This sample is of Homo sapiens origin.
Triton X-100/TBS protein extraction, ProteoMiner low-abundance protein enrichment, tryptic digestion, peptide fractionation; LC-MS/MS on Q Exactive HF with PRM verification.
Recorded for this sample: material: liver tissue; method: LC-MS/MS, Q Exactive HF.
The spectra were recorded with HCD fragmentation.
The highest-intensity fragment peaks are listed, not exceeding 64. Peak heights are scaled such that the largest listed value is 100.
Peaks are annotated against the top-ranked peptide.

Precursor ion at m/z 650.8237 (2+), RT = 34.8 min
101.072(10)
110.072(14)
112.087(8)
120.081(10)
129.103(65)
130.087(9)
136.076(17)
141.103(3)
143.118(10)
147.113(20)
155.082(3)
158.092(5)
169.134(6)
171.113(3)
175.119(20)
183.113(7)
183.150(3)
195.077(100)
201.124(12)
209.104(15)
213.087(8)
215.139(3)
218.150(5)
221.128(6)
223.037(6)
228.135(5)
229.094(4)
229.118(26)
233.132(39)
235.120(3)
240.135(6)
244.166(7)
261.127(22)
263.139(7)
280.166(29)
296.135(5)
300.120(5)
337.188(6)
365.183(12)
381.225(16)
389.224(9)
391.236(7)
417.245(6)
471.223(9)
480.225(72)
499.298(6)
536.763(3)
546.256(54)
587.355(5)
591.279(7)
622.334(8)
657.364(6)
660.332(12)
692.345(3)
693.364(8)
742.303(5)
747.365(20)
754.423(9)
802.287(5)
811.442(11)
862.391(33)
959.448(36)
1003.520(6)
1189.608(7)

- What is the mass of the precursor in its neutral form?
  1299.633 Da; that is (m/z − 1.00728) times 2.

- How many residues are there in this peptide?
  Length: 13 residues.

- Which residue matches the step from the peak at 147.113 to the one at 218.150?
  The difference is 71.037, which corresponds to alanine (A), residue mass 71.037.

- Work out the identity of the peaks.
  147.113 [y(1) +K]; 218.150 [y(2) +A]; 417.245 [y(4) +AQ]; 660.332 [y(7) +GGE]; 747.365 [y(8) +S]; 862.391 [y(9) +N(deam)]; 959.448 [y(10) +P]; 480.225 [y(10)++]; 536.763 [y(11)++ +L]; 229.118 [b(2) +LD]; 129.103 [y(1)-H2O]; 130.087 [y(1)-NH3]; 365.183 [y(8)-H2O++]; 471.223 [y(10)-H2O++]; 201.124 [a(2)]; 300.120 [internal PN(deam)S]; 101.072 [imm(Q)]

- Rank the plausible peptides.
  - LDLPN(deam)SGGEAQAK - very high, 99%

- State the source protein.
  3-hydroxyacyl-CoA dehydrogenase type-2 (HSD17B10, Q99714), residues 40 to 52.

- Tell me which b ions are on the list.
  b2.